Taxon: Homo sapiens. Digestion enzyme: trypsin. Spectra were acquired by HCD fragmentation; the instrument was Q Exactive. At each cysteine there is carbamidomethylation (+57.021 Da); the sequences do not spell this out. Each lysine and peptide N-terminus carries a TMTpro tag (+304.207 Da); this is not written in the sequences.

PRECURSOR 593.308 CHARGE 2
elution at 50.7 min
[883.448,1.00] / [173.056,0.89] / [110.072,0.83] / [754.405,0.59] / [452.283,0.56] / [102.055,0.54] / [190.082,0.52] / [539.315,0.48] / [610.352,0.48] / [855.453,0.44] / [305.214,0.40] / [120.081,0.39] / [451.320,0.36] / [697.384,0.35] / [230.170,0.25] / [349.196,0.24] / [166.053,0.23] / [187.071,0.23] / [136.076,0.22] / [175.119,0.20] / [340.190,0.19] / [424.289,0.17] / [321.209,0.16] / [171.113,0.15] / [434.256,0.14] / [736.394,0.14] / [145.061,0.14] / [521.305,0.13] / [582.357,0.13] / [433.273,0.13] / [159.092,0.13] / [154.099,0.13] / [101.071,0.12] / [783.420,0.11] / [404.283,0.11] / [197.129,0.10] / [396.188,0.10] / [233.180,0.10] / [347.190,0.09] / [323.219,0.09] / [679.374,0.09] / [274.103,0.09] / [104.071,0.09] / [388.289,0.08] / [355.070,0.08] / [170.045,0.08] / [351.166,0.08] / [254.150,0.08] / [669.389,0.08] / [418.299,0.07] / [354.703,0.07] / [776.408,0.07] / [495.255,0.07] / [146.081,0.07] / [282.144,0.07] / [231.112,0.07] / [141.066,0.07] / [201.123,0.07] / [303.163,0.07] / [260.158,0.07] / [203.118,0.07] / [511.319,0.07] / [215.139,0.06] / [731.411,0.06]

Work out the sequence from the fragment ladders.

Neutral mass 1184.601 Da (precursor m/z 593.308, 2+).

b series, N-terminal end first, starting from the mass of a proton (1.007):
b1 452.283: +451.276 = F with the terminal +304.21
b2 539.315: +87.032 = S
b3 610.352: +71.037 = A
b4 697.384: +87.032 = S
b5 754.405: +57.021 = G
b6 883.448: +129.043 = E
The gap from the last b ion to the whole peptide (MH+, less water) is 284.15, which corresponds to possibly Q + R (order not shown)

Sequence with mass gaps: FSASGE{284.15}.

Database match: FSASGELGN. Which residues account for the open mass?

LGN accounts for the 284.15 gap (calc. 284.148).
Peptide mass: 1184.600 Da (calculated).

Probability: 99%
Labelled peaks: imm(E) = 102.055, imm(F) = 120.081, int. SG = 145.061, int. LG = 171.113, y2-NH3 = 173.056, int. GE = 187.071, y2 = 190.082, int. SGE = 274.103, y3 = 303.163, whole tag = 305.214, a1 = 424.289, b1 = 452.283, a2 = 511.319, b2-H2O = 521.305, b2 = 539.315, a3 = 582.357, b3 = 610.352, a4 = 669.389, b4-H2O = 679.374, b4 = 697.384, b5-H2O = 736.394, b5 = 754.405, a6 = 855.453, b6 = 883.448